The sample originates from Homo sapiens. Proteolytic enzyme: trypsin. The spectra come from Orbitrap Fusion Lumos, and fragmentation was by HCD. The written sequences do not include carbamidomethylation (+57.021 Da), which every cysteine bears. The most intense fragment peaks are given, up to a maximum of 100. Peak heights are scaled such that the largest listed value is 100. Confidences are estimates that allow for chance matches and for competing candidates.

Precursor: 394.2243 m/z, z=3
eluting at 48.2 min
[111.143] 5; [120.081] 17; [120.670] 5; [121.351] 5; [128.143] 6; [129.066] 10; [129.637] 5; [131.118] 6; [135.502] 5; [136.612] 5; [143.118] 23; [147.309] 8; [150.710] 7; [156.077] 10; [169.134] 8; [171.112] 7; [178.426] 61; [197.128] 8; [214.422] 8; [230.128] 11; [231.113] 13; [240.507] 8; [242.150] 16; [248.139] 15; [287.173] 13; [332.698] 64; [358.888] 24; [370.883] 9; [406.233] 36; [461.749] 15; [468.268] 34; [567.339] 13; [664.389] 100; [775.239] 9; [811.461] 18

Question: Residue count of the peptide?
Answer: 11 residues in total.

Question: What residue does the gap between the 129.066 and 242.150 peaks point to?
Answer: The difference is 113.084, which corresponds to leucine or isoleucine (L/I), residue mass 113.084.

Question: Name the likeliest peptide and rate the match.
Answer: AGLQFPVGRVH
Posterior probability: 99%
Other candidates: none in contention

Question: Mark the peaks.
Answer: y1 at 156.077, y4 at 468.268, y5 at 567.339, y6 at 664.389, y6(2+) at 332.698, y7 at 811.461, y7(2+) at 406.233, b2 at 129.066, b3 at 242.150, y8-17(2+) at 461.749, int. GL-28 at 143.118, int. PV-28 at 169.134, int. GL at 171.112, int. PV at 197.128, immonium F at 120.081

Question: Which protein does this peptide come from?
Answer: Histone H2A type 1-B/E (H2AC4, P04908), residues 22 to 32; it is shared, with other genes numbering 11.

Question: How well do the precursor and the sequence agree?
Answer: A theoretical m/z of 394.2244 puts the error at -0.2 ppm.

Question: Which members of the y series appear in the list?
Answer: y1, y4, y5, y6 and y7.